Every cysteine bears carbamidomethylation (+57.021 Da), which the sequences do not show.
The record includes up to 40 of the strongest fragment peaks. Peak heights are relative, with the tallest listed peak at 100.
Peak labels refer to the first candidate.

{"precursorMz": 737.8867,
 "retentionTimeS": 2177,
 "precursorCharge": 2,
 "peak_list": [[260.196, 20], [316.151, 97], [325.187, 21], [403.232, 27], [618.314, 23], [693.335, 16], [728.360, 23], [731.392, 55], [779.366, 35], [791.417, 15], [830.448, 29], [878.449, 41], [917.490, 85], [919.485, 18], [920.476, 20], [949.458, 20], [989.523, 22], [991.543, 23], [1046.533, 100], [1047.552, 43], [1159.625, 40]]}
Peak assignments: y5 618.31 | y6 731.39 | y7 830.45 | y8 917.49 | y9 1046.53 | y10 1159.63 | b3 316.15
Top hit: SDLLESVLNLEDK 99%
Precursor mass error: +1.8 ppm; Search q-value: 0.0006; Neutral mass: 1473.759 Da

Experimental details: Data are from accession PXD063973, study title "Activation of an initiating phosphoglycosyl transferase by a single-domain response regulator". The sample derives from Myxococcus xanthus DK 1622. Sample details: strain: DK1622 background; material: cells. Protease: trypsin. Fragmentation was carried out by HCD, with Orbitrap Exploris 480 as the instrument.